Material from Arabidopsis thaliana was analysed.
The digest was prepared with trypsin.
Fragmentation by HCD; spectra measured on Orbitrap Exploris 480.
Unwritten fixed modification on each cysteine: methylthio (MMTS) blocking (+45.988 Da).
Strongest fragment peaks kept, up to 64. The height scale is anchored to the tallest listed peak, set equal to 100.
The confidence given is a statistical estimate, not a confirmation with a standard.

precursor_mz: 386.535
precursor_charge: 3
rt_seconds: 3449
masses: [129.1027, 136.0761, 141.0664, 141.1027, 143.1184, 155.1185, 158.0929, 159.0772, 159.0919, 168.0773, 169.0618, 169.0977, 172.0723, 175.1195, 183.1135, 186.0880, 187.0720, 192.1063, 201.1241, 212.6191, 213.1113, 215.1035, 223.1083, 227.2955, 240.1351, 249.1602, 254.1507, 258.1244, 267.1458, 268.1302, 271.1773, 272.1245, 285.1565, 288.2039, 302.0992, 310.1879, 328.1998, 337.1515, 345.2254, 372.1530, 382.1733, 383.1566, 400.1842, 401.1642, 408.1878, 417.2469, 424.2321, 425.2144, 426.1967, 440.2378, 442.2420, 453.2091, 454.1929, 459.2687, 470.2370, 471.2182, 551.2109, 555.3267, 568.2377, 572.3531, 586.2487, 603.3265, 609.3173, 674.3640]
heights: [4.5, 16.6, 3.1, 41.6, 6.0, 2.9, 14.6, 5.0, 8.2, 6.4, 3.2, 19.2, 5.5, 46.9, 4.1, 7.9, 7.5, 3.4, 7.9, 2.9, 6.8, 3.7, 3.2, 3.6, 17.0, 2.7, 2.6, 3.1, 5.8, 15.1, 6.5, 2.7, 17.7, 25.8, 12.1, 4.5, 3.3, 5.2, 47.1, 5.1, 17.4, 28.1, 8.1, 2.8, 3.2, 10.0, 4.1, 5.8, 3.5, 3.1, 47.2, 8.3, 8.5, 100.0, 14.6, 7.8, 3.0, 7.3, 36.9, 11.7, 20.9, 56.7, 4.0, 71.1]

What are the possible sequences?
QGVDADINGLR, 99%

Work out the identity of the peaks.
175.1195 (y1); 288.2039 (y2); 345.2254 (y3); 459.2687 (y4); 572.3531 (y5); 186.0880 (b2); 285.1565 (b3); 400.1842 (b4); 471.2182 (b5); 586.2487 (b6); 271.1773 (y2-NH3); 328.1998 (y3-NH3); 442.2420 (y4-NH3); 555.3267 (y5-NH3); 168.0773 (b2-H2O); 169.0618 (b2-NH3); 267.1458 (b3-H2O); 268.1302 (b3-NH3); 382.1733 (b4-H2O); 383.1566 (b4-NH3); 453.2091 (b5-H2O); 454.1929 (b5-NH3); 568.2377 (b6-H2O); 158.0929 (a2); 159.0772 (int. DA-CO); 172.0723 (int. NG); 187.0720 (int. DA); 215.1035 (int. VD); 272.1245 (int. GVD); 302.0992 (int. DAD)

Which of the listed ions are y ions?
y1, y2, y3, y4 and y5.